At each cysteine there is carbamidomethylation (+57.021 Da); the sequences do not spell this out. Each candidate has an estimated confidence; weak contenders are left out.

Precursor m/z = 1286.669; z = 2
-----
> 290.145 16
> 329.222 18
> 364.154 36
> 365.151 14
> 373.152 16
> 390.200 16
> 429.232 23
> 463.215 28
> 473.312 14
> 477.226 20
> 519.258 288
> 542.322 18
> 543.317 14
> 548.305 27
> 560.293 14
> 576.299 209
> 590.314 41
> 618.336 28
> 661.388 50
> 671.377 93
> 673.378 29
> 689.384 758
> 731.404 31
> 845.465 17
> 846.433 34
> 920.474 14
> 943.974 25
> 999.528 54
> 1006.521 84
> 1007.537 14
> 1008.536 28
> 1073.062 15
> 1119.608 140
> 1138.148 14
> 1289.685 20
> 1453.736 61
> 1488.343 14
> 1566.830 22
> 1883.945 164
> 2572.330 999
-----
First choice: IVSEFIPGYIPYYLADLVPM[Oxidation]QK
Match confidence: strong
Modifications: oxidation on M20
Molecular formula: C124H186N24O33S
Calculated mass: 2571.3335 Da
Explained intensity: 87%
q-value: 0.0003
Observed mass: 2571.323 Da
Order taken from the database: I1-E4, P7-Y9, P11-A15, P19-K22
Fragment annotation: y4 = 519.26, y5 = 618.34, y6 = 731.40, y7 = 846.43, y12 = 1453.74, y13 = 1566.83, y16 = 1883.95, b4 = 429.23, b5 = 576.30, b6 = 689.38, b9 = 1006.52, b10 = 1119.61, b6-H2O = 671.38, a5 = 548.31, a6 = 661.39, p = 2572.33, int(PM[Oxidation]Q) = 373.15, int(EFI) = 390.20, int(VSEF) = 463.22

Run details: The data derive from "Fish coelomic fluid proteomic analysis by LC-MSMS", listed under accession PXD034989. Digestion protease: trypsin. Instrument: timsTOF Pro.